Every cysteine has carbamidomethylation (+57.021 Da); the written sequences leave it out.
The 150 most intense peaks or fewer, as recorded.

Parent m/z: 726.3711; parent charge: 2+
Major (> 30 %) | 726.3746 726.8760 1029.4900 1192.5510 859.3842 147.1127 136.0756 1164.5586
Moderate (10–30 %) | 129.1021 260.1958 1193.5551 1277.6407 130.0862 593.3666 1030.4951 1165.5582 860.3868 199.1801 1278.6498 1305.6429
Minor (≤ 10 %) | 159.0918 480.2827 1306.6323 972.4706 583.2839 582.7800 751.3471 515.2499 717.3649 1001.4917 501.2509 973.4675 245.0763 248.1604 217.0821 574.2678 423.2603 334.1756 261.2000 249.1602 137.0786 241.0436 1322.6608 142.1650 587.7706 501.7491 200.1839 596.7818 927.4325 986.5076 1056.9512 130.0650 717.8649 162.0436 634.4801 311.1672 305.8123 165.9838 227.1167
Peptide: WGRTWGDLGYIK [good]
Modified residues: none; Formula: C69H98N18O17; Monoisotopic mass: 1450.7357 Da; Intensity explained: 87%; Cleavages seen: 6 of 11; From protein: Cathepsin L-like (LOC113506377, A0A7E5WWZ6); Position in protein: 310-321; Organism: Trichoplusia ni; Neutral mass: 1450.728 Da; Termini: one end was not made by the enzyme
Identified fragments: 129.1021: y(1)-H2O | 130.0862: y(1)-NH3 | 136.0756: immonium Y | 137.0786: immonium Y isotope | 147.1127: y(1) | 159.0918: immonium W | 260.1958: y(2) | 261.2000: y(2) isotope | 334.1756: internal LGY | 423.2603: y(3) | 480.2827: y(4) | 501.2509: b(4) | 515.2499: b(9)²⁺ | 587.7706: b(10)-H2O²⁺ | 593.3666: y(5) | 596.7818: b(10)²⁺ | 717.3649: precursor-H2O²⁺ | 717.8649: precursor-H2O²⁺ isotope | 726.3746: precursor²⁺ | 726.8760: precursor²⁺ isotope | 859.3842: b(7) | 860.3868: b(7) isotope | 972.4706: b(8) | 973.4675: b(8) isotope | 1001.4917: a(9) | 1029.4900: b(9) | 1030.4951: b(9) isotope | 1164.5586: a(10) | 1165.5582: a(10) isotope | 1192.5510: b(10) | 1193.5551: b(10) isotope | 1277.6407: a(11) | 1278.6498: a(11) isotope | 1305.6429: b(11)

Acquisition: The sample was sourced from Trichoplusia ni. Experimental condition: strain: High Five cells; material: purified recombinant human UBR4/KCMF1/CALM1 complex with copurified insect proteins; extract: HisTrap affinity and size-exclusion purification. Protease used: trypsin. Acquired on Orbitrap Exploris 480 with HCD.